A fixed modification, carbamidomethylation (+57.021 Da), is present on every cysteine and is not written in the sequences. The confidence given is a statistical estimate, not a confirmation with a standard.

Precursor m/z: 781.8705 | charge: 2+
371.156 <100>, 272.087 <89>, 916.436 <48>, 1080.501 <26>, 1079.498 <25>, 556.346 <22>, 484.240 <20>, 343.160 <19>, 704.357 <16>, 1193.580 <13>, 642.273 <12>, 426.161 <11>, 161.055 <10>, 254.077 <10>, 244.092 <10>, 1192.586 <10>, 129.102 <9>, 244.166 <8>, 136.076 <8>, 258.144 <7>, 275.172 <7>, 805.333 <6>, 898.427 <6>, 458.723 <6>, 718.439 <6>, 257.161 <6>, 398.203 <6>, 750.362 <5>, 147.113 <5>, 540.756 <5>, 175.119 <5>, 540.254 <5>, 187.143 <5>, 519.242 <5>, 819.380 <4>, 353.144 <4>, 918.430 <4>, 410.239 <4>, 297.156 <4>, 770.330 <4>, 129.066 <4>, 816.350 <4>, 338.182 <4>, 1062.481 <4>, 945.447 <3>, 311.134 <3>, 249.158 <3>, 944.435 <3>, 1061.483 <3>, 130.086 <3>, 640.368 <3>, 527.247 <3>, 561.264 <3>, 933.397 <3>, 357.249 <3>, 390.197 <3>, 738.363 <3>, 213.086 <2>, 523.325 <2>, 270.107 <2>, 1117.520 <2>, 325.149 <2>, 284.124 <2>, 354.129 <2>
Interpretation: [+27.9949]-DQVIYPDGKEDQK
Conf.: 85%
Modifications: formylation on the N-terminus | Calculated mass: 1561.7260 Da | Explained intensity: 78% | Bond coverage: 10 of 12 | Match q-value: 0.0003 | From protein: ATP-binding cassette sub-family D member 3 (Abcd3, P55096) | Location: 521-533 | Organism: Mus musculus | Precursor neutral mass: 1561.726 Da | Order not shown by the fragments: D1-Q2, G8-K9
Assigned peaks: 129.102 [y(1)-H2O]; 130.086 [y(1)-NH3]; 136.076 [imm. Y]; 147.113 [y(1)]; 213.086 [PD internal]; 244.092 [a(2)]; 254.077 [b(2)-H2O]; 257.161 [y(2)-H2O]; 258.144 [y(2)-NH3]; 270.107 [PDG internal]; 272.087 [b(2)]; 275.172 [y(2)]; 343.160 [a(3)]; 353.144 [b(3)-H2O]; 354.129 [b(3)-NH3]; 371.156 [b(3)]; 390.197 [y(3)]; 398.203 [PDGK internal]; 458.723 [y(8)(2+)]; 484.240 [b(4)]; 519.242 [y(4)]; 527.247 [PDGKE internal]; 540.254 [y(9)(2+)]; 540.756 [y(9)(2+) 13C]; 642.273 [PDGKED internal]; 704.357 [y(6)]; 819.380 [y(7)]; 898.427 [y(8)-H2O]; 916.436 [y(8)]; 1061.483 [y(9)-H2O]; 1062.481 [y(9)-NH3]; 1079.498 [y(9)]; 1080.501 [y(9) 13C]; 1192.586 [y(10)]; 1193.580 [y(10) 13C]

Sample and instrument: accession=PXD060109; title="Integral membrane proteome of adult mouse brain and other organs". Sample organism: Mus musculus. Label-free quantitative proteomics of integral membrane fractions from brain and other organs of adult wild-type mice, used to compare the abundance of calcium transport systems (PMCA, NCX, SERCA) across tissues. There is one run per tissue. Conditions of this sample: genotype: wild type; material: intestine; extract: integral membrane fraction (carbonate-extracted); time: adult. The peptides result from digestion with trypsin.